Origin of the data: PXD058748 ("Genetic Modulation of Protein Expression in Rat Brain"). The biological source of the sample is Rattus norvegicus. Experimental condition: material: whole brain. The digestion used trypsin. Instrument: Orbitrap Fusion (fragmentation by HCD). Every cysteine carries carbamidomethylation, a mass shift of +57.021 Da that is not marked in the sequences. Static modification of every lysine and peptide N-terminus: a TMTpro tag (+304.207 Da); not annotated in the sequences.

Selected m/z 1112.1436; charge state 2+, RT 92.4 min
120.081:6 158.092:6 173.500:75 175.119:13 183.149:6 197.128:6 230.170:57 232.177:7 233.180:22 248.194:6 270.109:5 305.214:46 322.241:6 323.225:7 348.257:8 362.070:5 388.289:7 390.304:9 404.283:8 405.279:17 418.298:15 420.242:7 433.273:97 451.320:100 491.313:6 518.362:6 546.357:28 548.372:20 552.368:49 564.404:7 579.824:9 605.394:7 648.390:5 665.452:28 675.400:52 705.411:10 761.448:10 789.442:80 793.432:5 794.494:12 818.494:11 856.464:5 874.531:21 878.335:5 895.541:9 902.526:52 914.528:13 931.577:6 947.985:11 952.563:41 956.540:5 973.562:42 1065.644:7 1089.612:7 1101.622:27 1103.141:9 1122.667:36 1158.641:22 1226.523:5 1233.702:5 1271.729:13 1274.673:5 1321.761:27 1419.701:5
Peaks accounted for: y1 451.320; y2 552.368; y3 665.452; y4 794.494; y5 895.541; y6 952.563; y7 1065.644; y8 1122.667; y10 1321.761; b1 433.273; b2 546.357; b3 675.400; b4 789.442; b5 902.526; b6 973.562; b7 1101.622; b8 1158.641; b9 1271.729; y9-NH3 1233.702; b6-NH3 956.540; a1 405.279; a2 518.362; a4 761.448; a5 874.531; precursor-H2O++ 1103.141; whole tag 305.214
Interpretation: QLENIAQGIGTELTK
How sure: firm, 99%
Competing matches: none in contention
Monoisotopic mass: 2222.2767 Da
Precursor error: -1.8 ppm
Protein's organism: Rattus norvegicus